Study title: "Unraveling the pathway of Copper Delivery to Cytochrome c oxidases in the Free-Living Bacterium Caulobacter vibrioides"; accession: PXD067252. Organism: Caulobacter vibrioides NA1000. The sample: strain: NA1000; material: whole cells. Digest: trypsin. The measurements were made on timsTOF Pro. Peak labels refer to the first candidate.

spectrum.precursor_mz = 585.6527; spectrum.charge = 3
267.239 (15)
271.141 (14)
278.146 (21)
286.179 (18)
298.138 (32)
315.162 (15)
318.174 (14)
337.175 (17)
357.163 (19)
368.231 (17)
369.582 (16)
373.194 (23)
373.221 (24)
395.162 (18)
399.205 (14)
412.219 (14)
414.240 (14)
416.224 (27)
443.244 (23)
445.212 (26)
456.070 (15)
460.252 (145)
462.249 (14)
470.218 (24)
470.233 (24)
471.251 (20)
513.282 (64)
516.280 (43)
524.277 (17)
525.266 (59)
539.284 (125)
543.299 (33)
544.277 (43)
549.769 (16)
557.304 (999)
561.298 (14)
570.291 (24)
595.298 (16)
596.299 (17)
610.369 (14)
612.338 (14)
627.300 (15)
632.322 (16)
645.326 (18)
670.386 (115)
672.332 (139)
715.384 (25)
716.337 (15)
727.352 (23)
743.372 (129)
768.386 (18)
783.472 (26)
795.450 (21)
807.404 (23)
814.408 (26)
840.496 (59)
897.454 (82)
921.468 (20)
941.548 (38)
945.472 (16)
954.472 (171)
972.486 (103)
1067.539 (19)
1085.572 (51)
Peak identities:
373.221	y3 +TPR
460.252	y4 +S
557.304	y5 +P
670.386	y6 +L
783.472	y7 +L
840.496	y8 +G
941.548	y9 +T
445.212	b4
544.277	b5 +V
672.332	b6 +Q
743.372	b7 +A
814.408	b8 +A
972.486	b10 +TG
1085.572	b11 +L
897.454	b9-18
954.472	b10-18
1067.539	b11-18
516.280	a5
271.141	internal-QAA
298.138	internal-PEA
525.266	internal-PEAVQ
Shortlist: {"FPEAVQAATGLLPSTPR": "very strong, 99%"}
Formula: C79H127N21O24; Cleavages seen: 11 of 16; Measured neutral mass: 1753.936 Da